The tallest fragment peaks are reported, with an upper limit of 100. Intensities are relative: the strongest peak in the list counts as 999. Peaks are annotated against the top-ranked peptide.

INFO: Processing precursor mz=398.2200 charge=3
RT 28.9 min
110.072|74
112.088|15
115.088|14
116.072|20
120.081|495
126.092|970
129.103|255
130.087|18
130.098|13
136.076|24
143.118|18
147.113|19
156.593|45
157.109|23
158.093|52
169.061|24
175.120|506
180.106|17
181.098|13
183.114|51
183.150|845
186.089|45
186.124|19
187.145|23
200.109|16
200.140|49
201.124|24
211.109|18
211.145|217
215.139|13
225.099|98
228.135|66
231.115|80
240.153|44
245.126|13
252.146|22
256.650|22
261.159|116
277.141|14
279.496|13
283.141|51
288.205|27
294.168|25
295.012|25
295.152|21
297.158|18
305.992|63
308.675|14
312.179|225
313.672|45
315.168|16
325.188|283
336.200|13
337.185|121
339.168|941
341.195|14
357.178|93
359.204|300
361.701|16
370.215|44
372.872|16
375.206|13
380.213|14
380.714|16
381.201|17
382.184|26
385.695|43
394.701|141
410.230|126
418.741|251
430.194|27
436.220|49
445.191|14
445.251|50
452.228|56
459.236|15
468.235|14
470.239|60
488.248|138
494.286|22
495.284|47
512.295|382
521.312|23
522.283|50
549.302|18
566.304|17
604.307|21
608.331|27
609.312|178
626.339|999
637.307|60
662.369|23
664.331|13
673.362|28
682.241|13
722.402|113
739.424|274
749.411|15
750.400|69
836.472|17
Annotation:
175.120	y1
312.179	y2
156.593	y2(2+)
200.109	y3(2+)
512.295	y4
256.650	y4(2+)
626.339	y5
313.672	y5(2+)
739.424	y6
370.215	y6(2+)
836.472	y7
418.741	y7(2+)
279.496	y7(3+)
357.178	b3
157.109	y1-H2O
158.093	y1-NH3
294.168	y2-H2O
295.152	y2-NH3
381.201	y3-H2O
382.184	y3-NH3
494.286	y4-H2O
608.331	y5-H2O
609.312	y5-NH3
722.402	y6-NH3
361.701	y6-NH3(2+)
410.230	y7-NH3(2+)
339.168	b3-H2O
436.220	b4-H2O
549.302	b5-H2O
664.331	b6-NH3
183.114	internal LS-H2O
183.150	internal PI-CO
186.124	internal GK
200.140	internal IN-CO
201.124	internal LS
211.145	internal PI
225.099	internal SH
228.135	internal IN
297.158	internal NLS-H2O
315.168	internal NLS
325.188	internal PIN
452.228	internal NLSH
110.072	imm. H
112.088	imm. R-NH3
Peptide call: [Acetyl]-EGKPINLSHR (0.98)
Calculated monoisotopic mass: 1191.6360 Da | Precursor error: +1.8 ppm | Share of listed intensity explained: 63% | Protein match: Transcription factor ETV6 (ETV6, P41212) | Neutral mass: 1191.638 Da

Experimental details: Species: Homo sapiens. Peptides were generated by digestion with trypsin. Peptides were fragmented with HCD.